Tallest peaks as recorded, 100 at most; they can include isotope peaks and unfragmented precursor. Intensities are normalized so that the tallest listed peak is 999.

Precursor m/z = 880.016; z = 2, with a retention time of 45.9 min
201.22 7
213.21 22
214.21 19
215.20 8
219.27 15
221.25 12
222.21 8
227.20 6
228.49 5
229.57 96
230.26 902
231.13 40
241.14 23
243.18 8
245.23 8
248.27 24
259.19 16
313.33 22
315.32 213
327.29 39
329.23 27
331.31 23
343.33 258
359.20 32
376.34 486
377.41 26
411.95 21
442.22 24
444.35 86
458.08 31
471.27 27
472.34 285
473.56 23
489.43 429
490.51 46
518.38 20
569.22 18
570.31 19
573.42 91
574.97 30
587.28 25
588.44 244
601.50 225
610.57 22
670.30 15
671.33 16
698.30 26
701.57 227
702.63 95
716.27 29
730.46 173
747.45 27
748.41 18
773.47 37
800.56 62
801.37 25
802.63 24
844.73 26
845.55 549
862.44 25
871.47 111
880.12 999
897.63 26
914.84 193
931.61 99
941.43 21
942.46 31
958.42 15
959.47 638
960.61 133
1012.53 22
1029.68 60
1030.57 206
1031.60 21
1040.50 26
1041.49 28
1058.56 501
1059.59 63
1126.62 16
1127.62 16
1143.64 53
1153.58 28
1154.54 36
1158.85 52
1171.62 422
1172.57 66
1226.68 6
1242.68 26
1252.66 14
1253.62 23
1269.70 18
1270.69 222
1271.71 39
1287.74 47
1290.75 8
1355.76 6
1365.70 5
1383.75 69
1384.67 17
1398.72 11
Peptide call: (tmt)-ELDVDGIVAEIK(tmt) (80%); or (tmt)-ELDVDIGVAEIK(tmt) (15%)
The peaks leave doubt about the order of one residue pair.
Measured neutral mass: 1758.017 Da
Peak labels (top candidate): 331.31 a1, 376.34 y1, 377.41 y1 isotope, 444.35 a2, 472.34 b2, 489.43 y2, 490.51 y2 isotope, 569.22 b3-H2O, 587.28 b3, 601.50 y3-NH3, 773.47 a5, 1242.68 a10, 1269.70 y10-H2O, 1270.69 b10, 1271.71 b10 isotope, 1287.74 y10

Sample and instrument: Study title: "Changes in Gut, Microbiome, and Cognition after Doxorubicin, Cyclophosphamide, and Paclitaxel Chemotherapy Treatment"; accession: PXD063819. The sample was taken from Mus musculus. Peptides were produced with trypsin as the protease. Instrument: Orbitrap Eclipse. Fragment tolerance: 0.5 m/z.